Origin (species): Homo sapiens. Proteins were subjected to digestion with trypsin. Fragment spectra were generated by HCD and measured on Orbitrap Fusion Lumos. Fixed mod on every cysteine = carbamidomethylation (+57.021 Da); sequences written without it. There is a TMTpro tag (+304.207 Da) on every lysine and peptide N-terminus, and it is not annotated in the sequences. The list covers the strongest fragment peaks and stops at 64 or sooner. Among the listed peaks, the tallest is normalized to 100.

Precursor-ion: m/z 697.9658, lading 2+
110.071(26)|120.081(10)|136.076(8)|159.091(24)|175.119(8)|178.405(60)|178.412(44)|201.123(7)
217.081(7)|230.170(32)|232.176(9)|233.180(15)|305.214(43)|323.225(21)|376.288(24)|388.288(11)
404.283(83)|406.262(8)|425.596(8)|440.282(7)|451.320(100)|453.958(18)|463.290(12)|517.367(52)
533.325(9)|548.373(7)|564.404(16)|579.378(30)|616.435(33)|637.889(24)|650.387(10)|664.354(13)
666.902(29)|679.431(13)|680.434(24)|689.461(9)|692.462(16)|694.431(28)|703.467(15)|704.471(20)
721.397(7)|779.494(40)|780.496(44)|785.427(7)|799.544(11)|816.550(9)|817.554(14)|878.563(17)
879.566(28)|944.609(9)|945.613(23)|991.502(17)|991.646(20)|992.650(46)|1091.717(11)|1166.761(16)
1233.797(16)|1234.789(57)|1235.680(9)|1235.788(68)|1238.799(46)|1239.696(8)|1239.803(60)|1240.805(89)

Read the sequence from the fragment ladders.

A precursor at m/z 697.9658 with charge 2+ means a neutral mass of 1393.917 Da.

y ions in order from the C-terminus, measured from water plus a proton (19.018):
y1 451.320: +432.302 = K(+304.21)
y2 579.378: +128.058 = Q
y3 692.462: +113.084 = L/I
y4 779.494: +87.032 = S
y5 878.563: +99.069 = V
y6 991.646: +113.083 = L/I
End of the y ladder to MH+: 403.28 = V with the terminal +304.21

b series | from N-terminus | start H+ (1.007):
b1 404.283: +403.276 = V with the terminal +304.21
b2 517.367: +113.084 = L/I
b3 616.435: +99.068 = V
b4 703.467: +87.032 = S
b5 816.550: +113.083 = L/I
b6 944.609: +128.059 = Q
What remains between the final b ion and the whole peptide (MH+, less water)? 432.30 = K(+304.21)

The peptide assignment is VLVSLQK, for which the calculated mass is 1393.915 Da. These steps cannot tell L from I.

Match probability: 0.99
Fragment matches: 451.320 y1, 404.283 b1, 517.367 b2, 305.214 cleaved tag, 779.494 y4, 616.435 b3, 579.378 y2, 376.288 a1, 991.646 y6, 878.563 y5, 692.462 y3, 703.467 b4, 816.550 b5, 944.609 b6